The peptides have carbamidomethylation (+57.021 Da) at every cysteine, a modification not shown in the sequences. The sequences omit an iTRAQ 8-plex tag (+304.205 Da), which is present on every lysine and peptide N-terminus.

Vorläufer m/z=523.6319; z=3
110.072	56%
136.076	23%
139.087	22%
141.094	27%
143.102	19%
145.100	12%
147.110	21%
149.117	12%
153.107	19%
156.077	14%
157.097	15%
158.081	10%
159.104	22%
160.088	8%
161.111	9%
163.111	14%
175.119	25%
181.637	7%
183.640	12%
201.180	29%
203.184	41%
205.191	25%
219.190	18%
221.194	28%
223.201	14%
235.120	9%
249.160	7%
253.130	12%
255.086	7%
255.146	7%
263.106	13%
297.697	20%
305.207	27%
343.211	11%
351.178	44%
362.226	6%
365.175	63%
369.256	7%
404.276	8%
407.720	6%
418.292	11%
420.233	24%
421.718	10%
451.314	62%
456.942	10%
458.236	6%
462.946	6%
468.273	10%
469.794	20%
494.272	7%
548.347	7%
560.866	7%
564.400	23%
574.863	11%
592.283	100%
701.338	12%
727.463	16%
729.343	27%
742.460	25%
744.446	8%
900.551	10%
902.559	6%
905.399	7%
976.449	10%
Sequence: DGN[Deamidated]HLYLK, secure, 98%
Mods: deamidation on N3 | Calculated monoisotopic mass: 1567.8820 Da | Precursor error: -5.2 ppm | Intensity explained: 34% | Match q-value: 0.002 | Stretches of unproven order: G2-N3
Fragment annotation: 110.072 [immonium H], 136.076 [immonium Y], 365.175 [b4²⁺], 420.233 [b1], 421.718 [b5²⁺], 451.314 [y1], 564.400 [y2], 592.283 [b3], 727.463 [y3], 729.343 [b4]

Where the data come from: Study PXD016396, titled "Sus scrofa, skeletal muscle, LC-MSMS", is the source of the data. Derived from Sus scrofa domesticus. Conditions of this sample: run type: fraction series; strain: Duroc x Landrace x Large White crossbred; material: longissimus dorsi skeletal muscle; multiplexed diets: control (1.31% lysine), lysine deficiency (0.83% lysine), lysine rescue, pooled reference; fraction: 8. The digest was prepared with trypsin. Instrument = Orbitrap Fusion; fragmentation = HCD.